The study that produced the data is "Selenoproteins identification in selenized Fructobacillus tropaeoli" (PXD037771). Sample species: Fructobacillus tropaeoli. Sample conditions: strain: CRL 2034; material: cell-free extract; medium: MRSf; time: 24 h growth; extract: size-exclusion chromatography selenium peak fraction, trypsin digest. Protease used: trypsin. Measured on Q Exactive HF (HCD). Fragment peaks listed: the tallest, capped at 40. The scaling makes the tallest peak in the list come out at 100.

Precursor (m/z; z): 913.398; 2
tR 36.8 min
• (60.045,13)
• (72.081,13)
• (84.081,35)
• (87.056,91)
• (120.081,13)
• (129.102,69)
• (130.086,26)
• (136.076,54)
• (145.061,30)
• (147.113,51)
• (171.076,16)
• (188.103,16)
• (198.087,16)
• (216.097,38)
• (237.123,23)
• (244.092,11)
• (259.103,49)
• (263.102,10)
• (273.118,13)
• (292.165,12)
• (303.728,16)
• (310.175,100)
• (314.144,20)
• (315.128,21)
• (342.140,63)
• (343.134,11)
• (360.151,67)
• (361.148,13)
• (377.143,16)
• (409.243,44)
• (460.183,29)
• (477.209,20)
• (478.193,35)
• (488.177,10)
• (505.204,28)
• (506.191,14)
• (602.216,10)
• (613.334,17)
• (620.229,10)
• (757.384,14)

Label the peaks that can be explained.
y1 +K 147.113
y2 +Y 310.175
y3 +V 409.243
y5 +GF 613.334
y7 +GS 757.384
b2 +SG 145.061
b3 +N 259.103
b4 +T 360.151
y1-H2O 129.102
y1-NH3 130.086
y2-H2O 292.165
b4-H2O 342.140
b5-H2O 505.204
b5-NH3 506.191
b6-NH3 620.229
a1 60.045
NT-CO internal 188.103
NT-H2O internal 198.087
NT internal 216.097
NE internal 244.092
GNT internal 273.118
imm. V 72.081
imm. K-NH3 84.081
imm. N 87.056
imm. F 120.081
imm. Y 136.076

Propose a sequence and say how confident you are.
SGNTYNESSEGSGFVYK, almost certain

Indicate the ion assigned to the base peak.
Identity of m/z 310.175: y2 - the last 2 residues (YK), charge 1+.